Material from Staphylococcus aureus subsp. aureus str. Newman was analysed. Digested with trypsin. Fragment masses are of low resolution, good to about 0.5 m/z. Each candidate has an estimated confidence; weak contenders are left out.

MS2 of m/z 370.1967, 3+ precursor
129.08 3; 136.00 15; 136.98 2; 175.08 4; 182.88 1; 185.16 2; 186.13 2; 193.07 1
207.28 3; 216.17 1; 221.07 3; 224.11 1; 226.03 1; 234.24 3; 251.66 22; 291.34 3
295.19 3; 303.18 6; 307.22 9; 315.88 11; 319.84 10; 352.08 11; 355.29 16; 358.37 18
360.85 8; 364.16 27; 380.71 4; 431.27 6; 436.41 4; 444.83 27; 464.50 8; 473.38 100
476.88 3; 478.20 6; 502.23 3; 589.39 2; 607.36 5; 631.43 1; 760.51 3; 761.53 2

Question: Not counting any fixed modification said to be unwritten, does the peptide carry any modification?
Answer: Modifications to report: none.

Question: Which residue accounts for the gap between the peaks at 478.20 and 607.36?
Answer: Subtraction gives 129.16, which matches the residue mass of glutamate (E) (129.04).

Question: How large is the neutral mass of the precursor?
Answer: M = (m/z − 1.00728) × 3 = 1107.568 Da.

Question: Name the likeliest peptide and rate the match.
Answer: YGKEEAQKR
Conf.: confident
Other possibilities: none

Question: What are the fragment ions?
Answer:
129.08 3 ?; 136.00 15 imm(Y); 136.98 2 ?; 175.08 4 y1; 182.88 1 ?; 185.16 2 ?; 186.13 2 ?; 193.07 1 ?
207.28 3 ?; 216.17 1 ?; 221.07 3 b2; 224.11 1 ?; 226.03 1 ?; 234.24 3 ?; 251.66 22 y4²⁺; 291.34 3 ?
295.19 3 b5-H2O²⁺; 303.18 6 y2; 307.22 9 y5-H2O²⁺; 315.88 11 y8³⁺ or y5²⁺; 319.84 10 ?; 352.08 11 ?; 355.29 16 ?; 358.37 18 ?
360.85 8 ?; 364.16 27 p-H2O³⁺; 380.71 4 y6²⁺; 431.27 6 y3; 436.41 4 ?; 444.83 27 y7²⁺; 464.50 8 ?; 473.38 100 y8²⁺
476.88 3 ?; 478.20 6 b4; 502.23 3 y4; 589.39 2 ?; 607.36 5 b5; 631.43 1 ?; 760.51 3 y6; 761.53 2 y6 iso1

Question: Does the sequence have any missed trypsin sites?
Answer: 2, C-terminal to K3 and K8.

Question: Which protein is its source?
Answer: Glucose-6-phosphate isomerase (pgi, A6QFH3), residues 161 to 169.